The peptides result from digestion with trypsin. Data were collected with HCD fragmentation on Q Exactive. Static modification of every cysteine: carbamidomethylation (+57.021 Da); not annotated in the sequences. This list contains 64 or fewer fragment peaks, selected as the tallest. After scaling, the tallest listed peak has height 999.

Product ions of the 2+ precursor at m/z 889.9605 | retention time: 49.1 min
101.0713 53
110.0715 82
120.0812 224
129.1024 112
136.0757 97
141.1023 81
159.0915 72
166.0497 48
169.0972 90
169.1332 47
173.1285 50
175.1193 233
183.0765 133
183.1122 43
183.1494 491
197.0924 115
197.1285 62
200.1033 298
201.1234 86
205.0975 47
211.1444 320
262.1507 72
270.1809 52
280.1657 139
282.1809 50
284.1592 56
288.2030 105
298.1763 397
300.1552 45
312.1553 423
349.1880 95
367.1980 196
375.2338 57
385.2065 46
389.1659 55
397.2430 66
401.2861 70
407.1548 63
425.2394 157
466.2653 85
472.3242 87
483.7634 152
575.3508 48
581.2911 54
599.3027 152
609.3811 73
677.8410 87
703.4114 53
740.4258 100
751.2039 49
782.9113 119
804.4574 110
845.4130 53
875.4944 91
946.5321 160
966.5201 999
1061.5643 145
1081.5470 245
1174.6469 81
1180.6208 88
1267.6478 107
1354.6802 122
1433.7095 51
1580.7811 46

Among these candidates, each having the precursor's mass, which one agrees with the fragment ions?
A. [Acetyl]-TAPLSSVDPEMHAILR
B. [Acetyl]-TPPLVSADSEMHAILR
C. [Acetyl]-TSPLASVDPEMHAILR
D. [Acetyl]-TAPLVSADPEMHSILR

[Acetyl]-TAPLSSVDPEMHAILR, listed as A. Matched b and y ions: 17 for A, 6 for B, 12 for C and 8 for D.

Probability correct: 0.99
Assigned peaks: immonium H = 110.07, int(AP-28) = 141.10, int(AP) = 169.10, int(LS-28) = 173.13, y1 = 175.12, int(LS-18) = 183.11, int(PL-28) = 183.15, b2-18 = 197.09, int(LS) = 201.12, int(PL) = 211.14, int(PLS-18) = 280.17, int(APL) = 282.18, a3 = 284.16, y2 = 288.20, int(PLS) = 298.18, b3 = 312.16, int(PLSS) = 385.21, int(SSVD) = 389.17, a4 = 397.24, y3 = 401.29, b4 = 425.24, y4 = 472.32, y8^2+ = 483.76, b6-18 = 581.29, b6 = 599.30, y5 = 609.38, y12^2+ = 677.84, y6 = 740.43, y14^2+ = 782.91, y8 = 966.52, y9 = 1081.55, y10 = 1180.62, y11 = 1267.65, y12 = 1354.68